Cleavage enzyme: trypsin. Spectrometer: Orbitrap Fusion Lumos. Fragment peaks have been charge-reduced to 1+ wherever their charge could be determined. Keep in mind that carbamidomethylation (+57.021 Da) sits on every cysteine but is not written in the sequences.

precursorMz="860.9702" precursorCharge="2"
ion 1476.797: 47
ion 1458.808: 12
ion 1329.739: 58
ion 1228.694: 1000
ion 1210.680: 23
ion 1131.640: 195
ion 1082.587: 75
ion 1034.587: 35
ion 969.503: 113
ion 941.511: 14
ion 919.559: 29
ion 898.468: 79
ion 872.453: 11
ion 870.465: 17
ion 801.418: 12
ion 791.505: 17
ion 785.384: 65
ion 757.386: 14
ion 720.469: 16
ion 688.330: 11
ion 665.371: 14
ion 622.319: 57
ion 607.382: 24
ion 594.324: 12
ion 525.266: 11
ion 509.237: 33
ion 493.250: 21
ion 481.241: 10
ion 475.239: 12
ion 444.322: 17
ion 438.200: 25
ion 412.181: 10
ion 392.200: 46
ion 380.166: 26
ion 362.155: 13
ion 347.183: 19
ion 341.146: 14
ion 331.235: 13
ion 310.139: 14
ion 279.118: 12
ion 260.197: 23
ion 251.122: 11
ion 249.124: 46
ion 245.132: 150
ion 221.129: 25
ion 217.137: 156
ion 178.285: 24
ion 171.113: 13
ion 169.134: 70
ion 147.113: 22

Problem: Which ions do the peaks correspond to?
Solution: y11 at 1228.694, y10 at 1131.640, a2 at 217.137, b2 at 245.132, y12 at 1329.739, PPDQAL internal at 622.319, y13 at 1476.797, b3 at 392.200, FT internal at 249.124, y9 at 1034.587, PPDQA internal at 509.237, y8 at 919.559, MFT internal at 380.166, FT-CO internal at 221.129, PPDQ internal at 438.200, y5 at 607.382, y2 at 260.197, y11-H2O at 1210.680, y1 at 147.113, b4 at 493.250, y7 at 791.505, y4 at 444.322, y6 at 720.469, PDQ internal at 341.146, y12++ at 665.371, PPD internal at 310.139, y3 at 331.235, MFT-H2O internal at 362.155, MF internal at 279.118, b4-H2O at 475.239, y13-H2O at 1458.808, MF-CO internal at 251.122, PDQAL internal at 525.266, PDQALY internal at 688.330, PDQA internal at 412.181

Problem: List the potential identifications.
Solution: IMFTPPDQALYLALK 99%

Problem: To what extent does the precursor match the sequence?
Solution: The expected m/z is 860.9708, making the error -0.6 ppm.

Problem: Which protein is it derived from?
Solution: E3 ubiquitin-protein ligase TRIM71 (Trim71, Q1PSW8), residues 446 to 460.